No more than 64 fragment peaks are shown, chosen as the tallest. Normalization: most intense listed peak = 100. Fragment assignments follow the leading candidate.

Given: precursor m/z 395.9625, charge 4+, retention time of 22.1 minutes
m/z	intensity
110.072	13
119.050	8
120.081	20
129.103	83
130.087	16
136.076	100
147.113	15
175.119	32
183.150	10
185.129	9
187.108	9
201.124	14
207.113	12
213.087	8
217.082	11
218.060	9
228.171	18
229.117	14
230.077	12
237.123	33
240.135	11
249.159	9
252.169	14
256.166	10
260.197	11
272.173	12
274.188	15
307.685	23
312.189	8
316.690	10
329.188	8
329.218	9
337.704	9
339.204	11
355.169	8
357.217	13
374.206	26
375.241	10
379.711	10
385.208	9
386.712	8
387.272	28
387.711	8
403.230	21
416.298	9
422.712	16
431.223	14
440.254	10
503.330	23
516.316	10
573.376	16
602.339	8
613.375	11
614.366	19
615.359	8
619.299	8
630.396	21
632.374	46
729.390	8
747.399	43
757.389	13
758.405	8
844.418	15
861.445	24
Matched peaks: 147.11: y1 +K | 260.20: y2 +I | 416.30: y3 +R | 503.33: y4 +S | 252.17: y4^2+ | 632.37: y5 +E | 316.69: y5^2+ | 747.40: y6 +D | 374.21: y6^2+ | 861.45: y7 +N | 431.22: y7^2+ | 228.17: b2 +VK | 129.10: y1-H2O | 130.09: y1-NH3 | 614.37: y5-H2O | 307.69: y5-H2O^2+ | 729.39: y6-H2O | 844.42: y7-NH3 | 422.71: y7-NH3^2+ | 201.12: int VE-CO | 217.08: int ES | 229.12: int VE | 230.08: int ND | 136.08: Imm-Y
Suggested sequence: VKVETYNDESRIK 99%
Mods: none | From protein: Replication protein A 70 kDa DNA-binding subunit (RPA1, P27694)

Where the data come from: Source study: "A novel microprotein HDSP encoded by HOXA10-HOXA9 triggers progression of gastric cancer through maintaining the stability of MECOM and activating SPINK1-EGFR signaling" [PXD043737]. The sample analysed here came from Homo sapiens. Protease used: trypsin. Measured on Q Exactive HF (HCD).